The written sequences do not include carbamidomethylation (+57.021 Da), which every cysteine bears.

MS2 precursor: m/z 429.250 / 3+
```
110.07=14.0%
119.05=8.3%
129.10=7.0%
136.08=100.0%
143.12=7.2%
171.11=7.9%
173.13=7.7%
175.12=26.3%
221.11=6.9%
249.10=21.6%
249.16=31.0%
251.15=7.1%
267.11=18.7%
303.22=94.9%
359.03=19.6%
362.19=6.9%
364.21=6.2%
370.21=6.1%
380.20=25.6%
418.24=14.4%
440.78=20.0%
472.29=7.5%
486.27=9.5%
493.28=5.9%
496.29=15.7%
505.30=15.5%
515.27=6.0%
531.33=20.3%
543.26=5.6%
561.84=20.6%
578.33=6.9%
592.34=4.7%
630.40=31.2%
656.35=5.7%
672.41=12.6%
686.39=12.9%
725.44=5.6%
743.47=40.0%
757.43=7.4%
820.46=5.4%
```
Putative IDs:
* YLEHLVIDKR, 99%
Share of listed intensity explained: 73% | Cleavages seen: 9 of 9 | Protein: Transforming growth factor-beta receptor-associated protein 1 (TGFBRAP1, Q8WUH2) | Residues: 593-602 | Taxon: Homo sapiens | Observed mass: 1284.728 Da | Order not shown by the fragments: none
Peak assignments:
110.07  H immonium
136.08  Y immonium
175.12  y1
249.10  internal EH-18
249.16  a2
251.15  internal HL
267.11  internal EH
303.22  y2
362.19  internal LEH-18
380.20  internal LEH
418.24  y3
440.78  y7(2+)
493.28  internal LEHL
496.29  y8-18(2+)
505.30  y8(2+)
515.27  a4
531.33  y4
543.26  b4
561.84  y9(2+)
630.40  y5
656.35  b5

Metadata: Sample source (organism): Homo sapiens. Enzyme: trypsin. Precursor fragmentation: HCD.